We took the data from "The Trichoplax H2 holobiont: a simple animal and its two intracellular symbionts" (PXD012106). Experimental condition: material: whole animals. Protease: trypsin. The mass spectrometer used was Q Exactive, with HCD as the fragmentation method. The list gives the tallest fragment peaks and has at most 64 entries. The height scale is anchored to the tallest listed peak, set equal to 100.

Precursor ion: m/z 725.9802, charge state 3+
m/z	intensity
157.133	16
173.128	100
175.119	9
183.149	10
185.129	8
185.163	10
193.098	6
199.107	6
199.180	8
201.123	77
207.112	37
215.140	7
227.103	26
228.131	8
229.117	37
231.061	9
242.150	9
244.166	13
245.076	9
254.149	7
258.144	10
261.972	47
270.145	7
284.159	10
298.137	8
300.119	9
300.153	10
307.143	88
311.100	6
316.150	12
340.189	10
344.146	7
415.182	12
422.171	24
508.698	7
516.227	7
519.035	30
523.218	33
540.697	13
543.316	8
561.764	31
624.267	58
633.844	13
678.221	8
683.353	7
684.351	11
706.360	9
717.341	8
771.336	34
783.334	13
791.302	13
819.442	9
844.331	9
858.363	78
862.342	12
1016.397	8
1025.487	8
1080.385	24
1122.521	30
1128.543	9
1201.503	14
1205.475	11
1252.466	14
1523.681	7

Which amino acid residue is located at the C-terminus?
Lysine (K)

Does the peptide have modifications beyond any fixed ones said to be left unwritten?
Yes. To be listed: carbamidomethylation on C19.

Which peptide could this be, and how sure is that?
* GSSDESDIAIDDISFTTDC[Carbamidomethyl]K, probability 0.99

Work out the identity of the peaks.
298.14 → int(SDI-H2O)
300.15 → int(DIA)
307.14 → y2
316.15 → int(SDI)
344.15 → int(IDD)
415.18 → int(AIDD)
422.17 → y3
523.22 → y4
624.27 → y5
678.22 → b7
771.34 → y6
791.30 → b8
844.33 → b9-H2O
858.36 → y7
862.34 → b9
1201.50 → y10
1205.48 → b12

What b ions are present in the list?
b7, b8, b9 and b12.

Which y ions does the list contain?
y2, y3, y4, y5, y6, y7 and y10.